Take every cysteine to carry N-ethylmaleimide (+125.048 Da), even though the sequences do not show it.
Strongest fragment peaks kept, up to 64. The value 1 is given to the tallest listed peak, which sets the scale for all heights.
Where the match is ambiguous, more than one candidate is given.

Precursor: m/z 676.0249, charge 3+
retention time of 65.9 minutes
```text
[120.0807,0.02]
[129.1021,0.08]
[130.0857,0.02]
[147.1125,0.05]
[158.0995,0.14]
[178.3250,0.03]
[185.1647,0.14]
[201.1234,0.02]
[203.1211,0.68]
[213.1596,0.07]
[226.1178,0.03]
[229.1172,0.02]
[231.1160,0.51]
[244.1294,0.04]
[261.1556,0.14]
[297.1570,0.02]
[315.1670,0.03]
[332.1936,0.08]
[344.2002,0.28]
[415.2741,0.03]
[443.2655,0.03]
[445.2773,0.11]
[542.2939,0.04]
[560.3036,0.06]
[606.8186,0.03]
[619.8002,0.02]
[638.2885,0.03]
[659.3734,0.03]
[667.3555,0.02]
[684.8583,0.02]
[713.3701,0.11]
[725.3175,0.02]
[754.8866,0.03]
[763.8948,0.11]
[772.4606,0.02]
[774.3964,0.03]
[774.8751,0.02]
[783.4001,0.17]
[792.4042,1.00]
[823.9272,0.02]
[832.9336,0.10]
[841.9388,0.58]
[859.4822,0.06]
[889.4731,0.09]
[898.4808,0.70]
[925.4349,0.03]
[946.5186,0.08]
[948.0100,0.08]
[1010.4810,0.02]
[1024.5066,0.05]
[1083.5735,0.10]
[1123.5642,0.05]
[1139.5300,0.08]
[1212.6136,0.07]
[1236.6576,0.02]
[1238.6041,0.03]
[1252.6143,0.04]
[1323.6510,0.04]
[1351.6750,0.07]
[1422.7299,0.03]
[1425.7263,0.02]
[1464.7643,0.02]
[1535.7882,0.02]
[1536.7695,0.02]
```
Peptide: MVLVGTGGVEHSSLVDLANK (prob. 99%)
Formula: C87H148N24O29S; Theoretical neutral mass: 2025.0565 Da; Mass error: -1.8 ppm; Matched intensity: 87%; Bond coverage: 18 of 19; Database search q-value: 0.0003; Neutral mass: 2025.053 Da; Order not shown by the fragments: G8-V9
Fragment annotation:
y1-18	129.1021
y1-17	130.0857
y1	147.1125
int(VL-28)	185.1647
int(SL)	201.1234
a2	203.1211
int(VL)	213.1596
int(VE)	229.1172
b2	231.1160
y2-17	244.1294
y2	261.1556
y3-17	315.1670
y3	332.1936
b3	344.2002
a4	415.2741
b4	443.2655
y4	445.2773
y10^2	542.2939
y5	560.3036
y11^2	606.8186
y6	659.3734
y13^2	684.8583
y14^2	713.3701
y15-18^2	754.8866
y15^2	763.8948
y7	772.4606
y16-18^2	783.4001
y16^2	792.4042
y17-18^2	832.9336
y17^2	841.9388
y8	859.4822
y18-18^2	889.4731
y18^2	898.4808
y9	946.5186
y19^2	948.0100
y10	1083.5735
y11	1212.6136
y13-17	1351.6750
y14	1425.7263

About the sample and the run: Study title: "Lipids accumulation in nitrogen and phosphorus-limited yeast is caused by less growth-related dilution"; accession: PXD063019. The study's record names Yarrowia lipolytica and Rhodotorula toruloides. Experimental condition: strain: IFO0880; material: cells; method: label-free data-dependent acquisition, Orbitrap Fusion Lumos. The digestion used trypsin. Acquired with HCD fragmentation.